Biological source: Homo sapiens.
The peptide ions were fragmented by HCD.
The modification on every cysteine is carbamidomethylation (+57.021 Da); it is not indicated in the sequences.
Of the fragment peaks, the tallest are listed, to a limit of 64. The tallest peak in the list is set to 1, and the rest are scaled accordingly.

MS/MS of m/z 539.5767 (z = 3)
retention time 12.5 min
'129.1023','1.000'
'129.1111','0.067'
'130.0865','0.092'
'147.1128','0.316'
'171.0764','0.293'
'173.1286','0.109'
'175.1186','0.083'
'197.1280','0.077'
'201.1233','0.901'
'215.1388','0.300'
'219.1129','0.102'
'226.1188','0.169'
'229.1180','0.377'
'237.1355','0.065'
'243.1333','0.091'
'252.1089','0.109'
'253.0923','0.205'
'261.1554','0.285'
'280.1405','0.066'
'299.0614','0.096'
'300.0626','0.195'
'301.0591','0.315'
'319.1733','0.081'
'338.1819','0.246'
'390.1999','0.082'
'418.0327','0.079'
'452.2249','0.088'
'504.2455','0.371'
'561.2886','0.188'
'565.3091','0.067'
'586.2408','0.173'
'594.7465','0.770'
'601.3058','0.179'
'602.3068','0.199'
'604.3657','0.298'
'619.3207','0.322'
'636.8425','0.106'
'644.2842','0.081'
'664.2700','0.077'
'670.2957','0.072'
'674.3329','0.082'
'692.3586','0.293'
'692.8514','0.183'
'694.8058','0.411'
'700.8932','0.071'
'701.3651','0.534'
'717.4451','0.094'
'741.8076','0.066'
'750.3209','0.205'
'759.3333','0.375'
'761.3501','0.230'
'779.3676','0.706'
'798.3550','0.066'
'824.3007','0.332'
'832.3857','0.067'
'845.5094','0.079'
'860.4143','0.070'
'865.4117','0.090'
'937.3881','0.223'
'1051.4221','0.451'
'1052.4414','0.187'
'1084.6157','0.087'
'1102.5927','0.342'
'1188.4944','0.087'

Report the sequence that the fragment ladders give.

Taking the precursor at m/z 539.5767 with its charge of 3+, we get a neutral mass of 1615.708 Da.

y series, read from the C-terminus, beginning at water plus a proton (19.018):
y1 147.1128: +128.0950 = K
y2 261.1554: +114.0426 = N
y3 390.1999: +129.0445 = E
y4 504.2455: +114.0456 = N
y5 664.2700: +160.0245 = C(+57.02)
y6 824.3007: +160.0307 = C(+57.02)
y7 937.3881: +113.0874 = L/I
y8 1051.4221: +114.0340 = N
y9 1188.4944: +137.0723 = H
Delta mass, final y ion to intact peptide (MH+): 428.22 = a gap of unknown composition

Putting the steps together: [gap 428.22]HNLCCNENK. This is not a full sequence. Mass does not tell L from I, so L stands for either.

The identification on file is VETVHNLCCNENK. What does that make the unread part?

428.22 = VETV (calculated 428.227)
Whole peptide: calculated 1615.708 Da, measured 1615.708.

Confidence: near certain
Peak annotations:
147.1128: y1
261.1554: y2
390.1999: y3
504.2455: y4
664.2700: y5
824.3007: y6
937.3881: y7
1051.4221: y8
1188.4944: y9
594.7465: y9^2+
644.2842: y10^2+
694.8058: y11^2+
759.3333: y12^2+
229.1180: b2
129.1023: y1-H2O
130.0865: y1-NH3
586.2408: y9-NH3^2+
750.3209: y12-H2O^2+
201.1233: a2
338.1819: internal TVH
452.2249: internal TVHN